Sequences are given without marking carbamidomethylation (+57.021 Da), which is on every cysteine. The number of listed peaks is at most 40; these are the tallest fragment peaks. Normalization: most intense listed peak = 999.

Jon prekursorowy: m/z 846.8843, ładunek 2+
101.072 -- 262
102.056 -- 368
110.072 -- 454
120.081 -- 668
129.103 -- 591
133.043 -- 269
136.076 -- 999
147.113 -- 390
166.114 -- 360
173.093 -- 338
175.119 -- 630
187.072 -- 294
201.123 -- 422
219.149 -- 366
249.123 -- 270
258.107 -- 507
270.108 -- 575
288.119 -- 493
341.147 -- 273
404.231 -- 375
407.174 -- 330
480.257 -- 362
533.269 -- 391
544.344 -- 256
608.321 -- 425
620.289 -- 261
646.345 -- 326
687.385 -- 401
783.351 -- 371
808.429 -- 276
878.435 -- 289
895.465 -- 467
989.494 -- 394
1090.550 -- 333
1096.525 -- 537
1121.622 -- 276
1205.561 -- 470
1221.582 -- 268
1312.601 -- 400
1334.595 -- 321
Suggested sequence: ADTAEDTEDVIEWAK (99%)
Precursor mass error: +0.8 ppm
Explained intensity: 37%
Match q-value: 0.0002
Organism: Trypanosoma brucei
Assignments: immonium E (102.056) | y1-H2O+ (129.103) | y1+ (147.113) | b2+ (187.072) | y2-NH3+ (201.123) | b3-H2O+ (270.108) | b3+ (288.119) | b4-H2O+ (341.147) | y3+ (404.231) | y4+ (533.269) | y5+ (646.345) | y8+ (989.494) | y9+ (1090.550) | y10+ (1205.561) | y11+ (1334.595)

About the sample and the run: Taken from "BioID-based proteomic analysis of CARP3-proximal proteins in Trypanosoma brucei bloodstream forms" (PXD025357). This one is from Trypanosoma brucei. Protease: trypsin. The experiment used Q Exactive as its mass spectrometer. Fragment m/z values are singly charged equivalents where a charge could be assigned, and as recorded otherwise.